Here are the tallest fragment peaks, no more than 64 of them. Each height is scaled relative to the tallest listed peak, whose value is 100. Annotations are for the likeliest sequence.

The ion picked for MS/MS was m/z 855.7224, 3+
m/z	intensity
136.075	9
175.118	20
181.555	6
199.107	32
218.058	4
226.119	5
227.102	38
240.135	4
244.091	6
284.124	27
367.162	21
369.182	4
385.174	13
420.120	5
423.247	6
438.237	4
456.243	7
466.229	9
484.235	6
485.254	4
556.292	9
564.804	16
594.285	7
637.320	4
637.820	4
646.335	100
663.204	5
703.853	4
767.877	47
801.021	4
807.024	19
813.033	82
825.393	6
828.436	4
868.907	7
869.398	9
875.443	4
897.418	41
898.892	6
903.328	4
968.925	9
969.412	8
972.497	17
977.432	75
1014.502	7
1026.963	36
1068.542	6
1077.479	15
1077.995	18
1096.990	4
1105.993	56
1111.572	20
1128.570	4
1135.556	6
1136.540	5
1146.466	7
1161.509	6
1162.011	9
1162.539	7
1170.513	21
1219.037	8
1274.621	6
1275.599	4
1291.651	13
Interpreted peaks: 175.12 is y(1) +R; 423.25 is y(6)^2; 564.80 is y(9)^2 +PGE; 1291.65 is y(10) +Y; 646.34 is y(10)^2; 703.85 is y(11)^2 +D; 767.88 is y(13)^2 +GA; 825.39 is y(14)^2 +D; 868.91 is y(15)^2 +S; 897.42 is y(16)^2 +G; 977.43 is y(17)^2 +C(+57.02); 1026.96 is y(18)^2 +V; 1077.48 is y(19)^2 +T; 1105.99 is y(20)^2 +G; 1170.51 is y(21)^2 +E; 1219.04 is y(22)^2 +P; 813.03 is y(22)^3; 226.12 is b(3) +GAP; 828.44 is y(6)-NH3; 1014.50 is y(8)-NH3; 1111.57 is y(9)-NH3; 556.29 is y(9)-NH3^2; 1274.62 is y(10)-NH3; 637.32 is y(10)-H2O^2; 637.82 is y(10)-NH3^2; 968.93 is y(17)-NH3^2; 1096.99 is y(20)-H2O^2; 1161.51 is y(21)-H2O^2; 1162.01 is y(21)-NH3^2; 594.29 is b(7)-H2O; 199.11 is PE-CO internal; 218.06 is C(+57.02)G internal; 227.10 is PE internal; 284.12 is PEG internal; 385.17 is PEGT internal; 420.12 is C(+57.02)GSD internal; 136.08 is imm. Y
Proposed peptide: GAPEGTVC(+57.02)GSDGADYPGEC(+57.02)QLLRR
Confidence: confident, 99%
Calculated monoisotopic mass: 2564.1384 Da; Error: +2.7 ppm; Matched intensity: 79%; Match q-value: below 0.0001; Residues whose order the peaks leave open: G1-A2, G12-A13, P16-E18, C19-R23

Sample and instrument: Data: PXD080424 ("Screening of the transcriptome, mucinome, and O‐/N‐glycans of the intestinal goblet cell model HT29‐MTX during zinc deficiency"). The biological material was derived from Homo sapiens. The digest was prepared with trypsin. Spectra from Orbitrap Eclipse, fragmentation method HCD.